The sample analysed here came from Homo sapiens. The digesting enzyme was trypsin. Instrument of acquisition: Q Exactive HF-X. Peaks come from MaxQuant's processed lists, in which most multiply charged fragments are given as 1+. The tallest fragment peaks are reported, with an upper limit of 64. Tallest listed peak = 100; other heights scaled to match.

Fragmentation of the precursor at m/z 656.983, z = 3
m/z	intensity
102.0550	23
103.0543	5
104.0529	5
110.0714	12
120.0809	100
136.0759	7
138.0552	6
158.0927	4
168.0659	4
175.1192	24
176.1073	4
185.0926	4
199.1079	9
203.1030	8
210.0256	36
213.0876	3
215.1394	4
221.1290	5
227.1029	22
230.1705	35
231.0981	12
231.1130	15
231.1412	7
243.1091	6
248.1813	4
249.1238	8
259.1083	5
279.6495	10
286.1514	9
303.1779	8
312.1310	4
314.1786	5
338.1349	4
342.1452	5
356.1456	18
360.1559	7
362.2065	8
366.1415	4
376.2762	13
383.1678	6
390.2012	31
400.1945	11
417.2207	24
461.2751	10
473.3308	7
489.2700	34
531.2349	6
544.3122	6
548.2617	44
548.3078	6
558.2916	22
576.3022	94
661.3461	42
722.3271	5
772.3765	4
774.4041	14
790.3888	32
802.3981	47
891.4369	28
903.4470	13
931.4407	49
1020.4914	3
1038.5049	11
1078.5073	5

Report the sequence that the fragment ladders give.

The neutral mass is 1967.927 Da for the 3+ precursor at m/z 656.983.

Series: y; read from: C-terminus; start: water plus a proton (19.018):
y1 175.1192: +156.1014 = R
y2 303.1779: +128.0587 = Q
y3 417.2207: +114.0428 = N
y4 548.2617: +131.0410 = M
y5 661.3461: +113.0844 = L/I
y6 790.3888: +129.0427 = E
y7 891.4369: +101.0481 = T
y8 1038.5049: +147.0680 = F
Difference between MH+ and the last y ion: 930.43 = residues not identified by this step

b series read N-terminus first; origin at a proton (1.007):
b1 390.2012: +389.1939 = C(+57.02) with the terminal +229.16
b2 489.2700: +99.0688 = V
b3 576.3022: +87.0322 = S
b5 802.3981: +226.0959 = a gap that could be E + P
b6 931.4407: +129.0426 = E
b7 1078.5073: +147.0666 = F

These singly charged ions give only part of the sequence: (tmt)-C(cam)VS{226.0959}EFTELMNQR. I and L are not distinguished.

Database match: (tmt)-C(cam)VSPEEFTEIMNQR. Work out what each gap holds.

- PE: calculated 226.095, observed 226.0959
The whole peptide comes to 1967.928 Da, against 1967.927 measured.

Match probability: 0.99
Matched peaks: immonium E (102.0550) | immonium M (104.0529) | immonium F (120.0809) | y(1)-NH3 (158.0927) | y(1) (175.1192) | internal SP (185.0926) | internal PE-CO (199.1079) | internal TE-CO (203.1030) | internal TE-H2O (213.0876) | internal FT-CO (221.1290) | internal PE (227.1029) | tag ion (230.1705) | internal TE (231.0981) | internal FT-H2O (231.1130) | internal NQ (243.1091) | internal FT (249.1238) | y(2)-NH3 (286.1514) | y(2) (303.1779) | internal PEE-H2O (338.1349) | internal PEE (356.1456) | a(1) (362.2065) | b(1) (390.2012) | y(3)-NH3 (400.1945) | y(3) (417.2207) | a(2) (461.2751) | b(2) (489.2700) | y(4)-NH3 (531.2349) | y(4) (548.2617) | a(3) (548.3078) | b(3)-H2O (558.2916) | b(3) (576.3022) | y(5) (661.3461) | y(6)-H2O (772.3765) | a(5) (774.4041) | y(6) (790.3888) | b(5) (802.3981) | y(7) (891.4369) | a(6) (903.4470) | b(6) (931.4407) | y(8)-H2O (1020.4914) | y(8) (1038.5049) | b(7) (1078.5073)